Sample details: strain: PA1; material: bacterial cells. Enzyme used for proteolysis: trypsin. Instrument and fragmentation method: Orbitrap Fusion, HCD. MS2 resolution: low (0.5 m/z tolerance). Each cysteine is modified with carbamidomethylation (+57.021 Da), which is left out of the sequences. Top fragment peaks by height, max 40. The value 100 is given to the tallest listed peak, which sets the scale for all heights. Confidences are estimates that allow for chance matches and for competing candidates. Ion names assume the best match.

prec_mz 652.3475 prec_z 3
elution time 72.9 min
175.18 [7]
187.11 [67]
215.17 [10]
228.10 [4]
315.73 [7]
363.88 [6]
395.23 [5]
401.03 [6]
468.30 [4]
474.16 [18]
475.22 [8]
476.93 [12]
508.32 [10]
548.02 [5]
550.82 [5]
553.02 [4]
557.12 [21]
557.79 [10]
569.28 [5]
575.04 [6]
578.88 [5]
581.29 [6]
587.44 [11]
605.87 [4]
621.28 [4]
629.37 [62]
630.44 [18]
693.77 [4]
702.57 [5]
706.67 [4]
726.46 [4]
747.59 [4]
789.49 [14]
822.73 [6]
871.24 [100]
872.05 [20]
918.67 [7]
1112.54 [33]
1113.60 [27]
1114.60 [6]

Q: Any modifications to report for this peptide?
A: Modifications to report: none.

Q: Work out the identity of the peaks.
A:
  175.18 y1+
  187.11 a2+
  215.17 b2+
  395.23 y7++
  474.16 y4+
  475.22 y4+ iso1
  508.32 y9++
  557.12 y10++
  587.44 y5+
  702.57 y6+
  789.49 y7+
  822.73 y14++
  871.24 y15++
  1112.54 y10+
  1113.60 y10+ iso1

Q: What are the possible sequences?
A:
1. TIPFRLDPPESDLGLER - 0.99

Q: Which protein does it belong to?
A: Glutamine-dependent NAD(+) synthetase (nadE, A0AAX3WF61), residues 315 to 331.